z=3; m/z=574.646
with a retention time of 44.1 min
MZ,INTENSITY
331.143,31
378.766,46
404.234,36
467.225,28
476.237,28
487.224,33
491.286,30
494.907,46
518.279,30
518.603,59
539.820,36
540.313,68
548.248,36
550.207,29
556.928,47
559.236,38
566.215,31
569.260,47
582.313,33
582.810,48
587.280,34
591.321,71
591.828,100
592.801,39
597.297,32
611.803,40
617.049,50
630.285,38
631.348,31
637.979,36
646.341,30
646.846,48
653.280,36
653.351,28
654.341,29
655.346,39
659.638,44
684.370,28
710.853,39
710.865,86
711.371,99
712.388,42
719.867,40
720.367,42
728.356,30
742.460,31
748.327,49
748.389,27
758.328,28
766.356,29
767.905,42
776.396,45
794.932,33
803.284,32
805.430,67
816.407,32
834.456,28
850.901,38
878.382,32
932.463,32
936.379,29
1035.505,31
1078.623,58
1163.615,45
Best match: GIIEQCPSIEHVAVVK (80%)
Annotated peaks: 467.225 int. SIEH; 491.286 y9 2+; 539.820 y10 2+; 582.313 y11-H2O 2+; 582.810 y11-NH3 2+; 591.321 y11 2+; 591.828 y11 2+ M+1; 646.341 y12-H2O 2+; 646.846 y12-NH3 2+; 655.346 y12 2+; 710.865 y13-H2O 2+; 711.371 y13-H2O 2+ M+1; 719.867 y13 2+; 720.367 y13 2+ M+1; 767.905 y14-NH3 2+; 1078.623 y10; 1163.615 y11-H2O

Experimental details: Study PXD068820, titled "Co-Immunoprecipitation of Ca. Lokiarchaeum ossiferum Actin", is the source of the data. The sample comes from Candidatus Lokiarchaeum ossiferum. The sample: material: formaldehyde-crosslinked cell lysate; treatment: anti-Lokiactin antibody pull-down; extract: immunoprecipitation, on-bead digest. Digestion enzyme: trypsin. The instrument used was timsTOF HT.